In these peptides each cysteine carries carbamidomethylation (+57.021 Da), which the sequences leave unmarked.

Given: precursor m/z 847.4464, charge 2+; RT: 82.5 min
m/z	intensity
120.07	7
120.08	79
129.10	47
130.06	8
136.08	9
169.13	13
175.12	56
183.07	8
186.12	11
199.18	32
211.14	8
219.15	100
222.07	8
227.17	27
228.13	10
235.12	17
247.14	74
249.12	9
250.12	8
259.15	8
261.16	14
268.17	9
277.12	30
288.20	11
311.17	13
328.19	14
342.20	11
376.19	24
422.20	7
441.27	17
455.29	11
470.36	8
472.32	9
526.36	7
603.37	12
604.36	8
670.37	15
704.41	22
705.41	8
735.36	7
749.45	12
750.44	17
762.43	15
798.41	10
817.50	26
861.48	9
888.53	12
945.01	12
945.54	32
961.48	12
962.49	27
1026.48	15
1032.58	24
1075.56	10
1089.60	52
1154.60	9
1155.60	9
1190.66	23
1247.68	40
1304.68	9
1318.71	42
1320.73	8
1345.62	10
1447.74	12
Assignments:
- y1 +R, 175.12
- y2 +L, 288.20
- y4 +AL, 472.32
- y5 +M, 603.37
- y6 +T, 704.41
- y7 +L, 817.50
- y8 +A, 888.53
- y9 +G, 945.54
- y10 +S, 1032.58
- y11 +G, 1089.60
- y12 +T, 1190.66
- y13 +G, 1247.68
- y14 +A, 1318.71
- y15 +E, 1447.74
- b2 +VF, 247.14
- b3 +E, 376.19
- a2, 219.15
- internal LL-CO, 199.18
- internal LL, 227.17
- internal FE-CO, 249.12
- internal FE, 277.12
- imm(F), 120.08
Sequence: VFEAGTGSGALTMALLR (prob. 0.99)
Formula: C74H124N20O23S
Source protein: tRNA (adenine(58)-N(1))-methyltransferase TrmI (trmI, A0A0K2G779)
Protein positions: 100-116
Organism: Nitrospira moscoviensis
Order not shown by the fragments: V1-F2, A14-L15

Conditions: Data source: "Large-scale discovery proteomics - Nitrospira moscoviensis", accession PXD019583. The origin of the sample is Nitrospira moscoviensis. The sample: run type: fraction series; strain: M-1; genome: NZ_CP011801.1; material: cells; medium: NOB mineral salts medium with nitrite; setting: membrane bioreactor, steady state; extract: soluble protein fraction, high pH reversed-phase fractionated; fraction: high pH fraction 8. Proteins were proteolysed with trypsin. Instrument | Q Exactive.